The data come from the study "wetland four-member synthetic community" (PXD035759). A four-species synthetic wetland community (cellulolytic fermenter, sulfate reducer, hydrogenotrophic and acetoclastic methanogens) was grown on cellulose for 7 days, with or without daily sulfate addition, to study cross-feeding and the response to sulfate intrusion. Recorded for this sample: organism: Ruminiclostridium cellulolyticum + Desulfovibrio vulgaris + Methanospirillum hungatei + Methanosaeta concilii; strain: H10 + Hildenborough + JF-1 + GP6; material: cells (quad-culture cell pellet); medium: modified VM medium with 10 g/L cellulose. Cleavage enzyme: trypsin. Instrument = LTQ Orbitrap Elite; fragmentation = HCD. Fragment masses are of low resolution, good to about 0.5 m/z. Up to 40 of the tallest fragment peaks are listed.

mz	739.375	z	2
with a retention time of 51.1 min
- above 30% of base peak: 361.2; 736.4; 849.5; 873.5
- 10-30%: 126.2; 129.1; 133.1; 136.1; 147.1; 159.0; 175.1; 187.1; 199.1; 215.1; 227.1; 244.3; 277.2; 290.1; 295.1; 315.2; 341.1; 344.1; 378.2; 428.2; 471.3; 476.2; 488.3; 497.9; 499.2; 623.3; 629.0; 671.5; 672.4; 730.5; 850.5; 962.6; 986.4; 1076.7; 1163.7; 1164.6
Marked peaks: y2 = 361.2, y6 = 849.5, y5 = 736.4, y4 = 623.3, y9 = 1163.7, b2 = 187.1, y7 = 962.6, y6 13C = 850.5, y8 = 1076.7, b5-17 = 499.2, b3 = 315.2, y9 13C = 1164.6, y1 = 175.1, y3 = 476.2, a5 = 488.3, y2-17 = 344.1, parent-18^2 = 730.5
Peptide: ADQSNILIFDWR
Assignment confidence: very high
PTMs: none; Chemical formula: C67H100N18O20; Theoretical neutral mass: 1476.7361 Da; Explained intensity: 57%; Cleavages seen: 10 of 11; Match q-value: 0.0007; Precursor neutral mass: 1476.735 Da; Specificity: one end was not made by the enzyme